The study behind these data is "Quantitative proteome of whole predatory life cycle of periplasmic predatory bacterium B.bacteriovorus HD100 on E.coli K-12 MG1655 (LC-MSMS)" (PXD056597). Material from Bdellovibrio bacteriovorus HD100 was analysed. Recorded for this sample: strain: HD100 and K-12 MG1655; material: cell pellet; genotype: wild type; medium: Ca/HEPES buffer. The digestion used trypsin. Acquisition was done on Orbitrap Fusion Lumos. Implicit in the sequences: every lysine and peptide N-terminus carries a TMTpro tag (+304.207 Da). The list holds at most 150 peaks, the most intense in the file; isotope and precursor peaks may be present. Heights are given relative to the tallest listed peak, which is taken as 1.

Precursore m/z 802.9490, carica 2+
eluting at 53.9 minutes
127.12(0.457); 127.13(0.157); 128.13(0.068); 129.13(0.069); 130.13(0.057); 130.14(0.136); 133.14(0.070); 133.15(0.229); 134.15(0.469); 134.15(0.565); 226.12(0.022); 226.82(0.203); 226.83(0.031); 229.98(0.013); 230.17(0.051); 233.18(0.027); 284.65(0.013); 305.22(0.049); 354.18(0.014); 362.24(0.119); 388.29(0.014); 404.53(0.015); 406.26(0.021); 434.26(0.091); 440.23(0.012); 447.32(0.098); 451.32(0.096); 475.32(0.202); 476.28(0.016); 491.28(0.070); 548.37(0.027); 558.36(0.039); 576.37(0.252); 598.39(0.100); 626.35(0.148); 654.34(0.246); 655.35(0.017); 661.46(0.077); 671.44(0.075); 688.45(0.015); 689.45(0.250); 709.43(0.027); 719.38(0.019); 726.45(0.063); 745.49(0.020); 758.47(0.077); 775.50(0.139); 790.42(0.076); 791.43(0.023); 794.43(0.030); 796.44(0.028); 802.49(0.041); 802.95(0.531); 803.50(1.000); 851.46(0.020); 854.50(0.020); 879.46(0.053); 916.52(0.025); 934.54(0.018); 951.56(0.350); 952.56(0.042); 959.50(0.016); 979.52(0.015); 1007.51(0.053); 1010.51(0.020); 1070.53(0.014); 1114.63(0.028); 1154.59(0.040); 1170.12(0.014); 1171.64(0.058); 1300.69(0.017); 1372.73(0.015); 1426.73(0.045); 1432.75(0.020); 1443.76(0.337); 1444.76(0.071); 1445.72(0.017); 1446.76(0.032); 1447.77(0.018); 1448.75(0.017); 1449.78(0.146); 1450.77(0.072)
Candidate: EGYPQQFK, confident, 99%
Molecular formula: C62[13C]14H115N13[15N]4O20
Monoisotopic mass: 1603.8855 Da
Bond coverage: 7 of 7
Source protein: TonB C-terminal domain-containing protein (Bd3768, Q6MGZ7)
Location: 407-414
Neutral mass: 1603.883 Da
Residues whose order the peaks leave open: none
Peak identities:
127.12: reporter ion
127.13: reporter ion
128.13: reporter ion
129.13: reporter ion
130.13: reporter ion
130.14: reporter ion
133.14: reporter ion
133.15: reporter ion
134.15: reporter ion
134.15: reporter ion
305.22: cleaved tag
354.18: internal PQQ
406.26: a1
434.26: b1
451.32: y1
476.28: y5²⁺
491.28: b2
598.39: y2
626.35: a3
654.34: b3
655.35: b3 iso1
709.43: y3-NH3
726.45: y3
794.43: p-NH3²⁺
802.95: p²⁺
851.46: a5
854.50: y4
879.46: b5
934.54: y5-NH3
951.56: y5
952.56: y5 iso1
979.52: a6
1007.51: b6
1114.63: y6
1154.59: b7
1171.64: y7